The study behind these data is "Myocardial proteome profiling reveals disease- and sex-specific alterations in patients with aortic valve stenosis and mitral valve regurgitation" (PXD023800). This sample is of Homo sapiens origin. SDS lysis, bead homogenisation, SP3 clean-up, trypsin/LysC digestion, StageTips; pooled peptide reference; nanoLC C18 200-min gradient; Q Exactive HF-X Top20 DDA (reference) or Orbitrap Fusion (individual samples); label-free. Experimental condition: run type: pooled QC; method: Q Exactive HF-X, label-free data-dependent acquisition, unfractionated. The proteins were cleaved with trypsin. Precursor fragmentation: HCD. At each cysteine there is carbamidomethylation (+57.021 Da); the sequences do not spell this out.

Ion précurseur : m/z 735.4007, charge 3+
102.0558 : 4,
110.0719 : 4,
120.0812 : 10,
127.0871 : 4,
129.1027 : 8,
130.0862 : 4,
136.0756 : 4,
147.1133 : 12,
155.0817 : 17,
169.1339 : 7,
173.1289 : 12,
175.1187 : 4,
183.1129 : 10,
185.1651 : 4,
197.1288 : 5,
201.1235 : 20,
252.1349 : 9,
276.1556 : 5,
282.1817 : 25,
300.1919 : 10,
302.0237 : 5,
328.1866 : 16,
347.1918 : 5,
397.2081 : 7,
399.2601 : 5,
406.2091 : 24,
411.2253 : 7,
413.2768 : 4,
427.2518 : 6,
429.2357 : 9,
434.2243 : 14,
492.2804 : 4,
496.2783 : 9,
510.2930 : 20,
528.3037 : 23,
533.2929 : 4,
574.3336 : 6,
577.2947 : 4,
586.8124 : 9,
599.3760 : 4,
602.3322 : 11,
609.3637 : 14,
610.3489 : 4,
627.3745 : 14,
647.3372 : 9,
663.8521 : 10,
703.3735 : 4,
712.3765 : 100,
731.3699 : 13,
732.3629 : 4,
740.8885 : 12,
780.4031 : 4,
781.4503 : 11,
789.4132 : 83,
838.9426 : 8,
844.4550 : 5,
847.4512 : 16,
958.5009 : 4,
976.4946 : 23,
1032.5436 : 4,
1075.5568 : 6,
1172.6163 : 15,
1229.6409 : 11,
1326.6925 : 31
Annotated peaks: 147.1133: y1+, 276.1556: y2+, 347.1918: y3+, 434.2243: y4+, 533.2929: y5+, 647.3372: y6+, 847.4512: y8+, 976.4946: y9+, 1075.5568: y10+, 1172.6163: y11+, 586.8124: y11++, 1229.6409: y12+, 1326.6925: y13+, 663.8521: y13++, 712.3765: y14++, 740.8885: y15++, 789.4132: y16++, 838.9426: y17++, 201.1235: b2+, 300.1919: b3+, 413.2768: b4+, 528.3037: b5+, 627.3745: b6+, 781.4503: b8+, 129.1027: y1-H2O+, 130.0862: y1-NH3+, 703.3735: y14-H2O++, 780.4031: y16-H2O++, 183.1129: b2-H2O+, 282.1817: b3-H2O+, 510.2930: b5-H2O+, 609.3637: b6-H2O+, 173.1289: a2+, 599.3760: a6+, 127.0871: int(PG-CO), 155.0817: int(PG), 169.1339: int(VP-CO), 197.1288: int(VP), 252.1349: int(PGP), 328.1866: int(VLD), 406.2091: int(PGPPG), 429.2357: int(TVLD), 577.2947: int(PPGPVE), 102.0558: immonium E
Proposed sequence: VTVLDVPGPPGPVEISNVSAEK 99%
Elemental formula: C98H162N24O33 | Precursor mass error: +3.0 ppm | Share of listed intensity explained: 85% | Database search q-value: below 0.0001 | Taxon: Homo sapiens | Precursor neutral mass: 2203.180 Da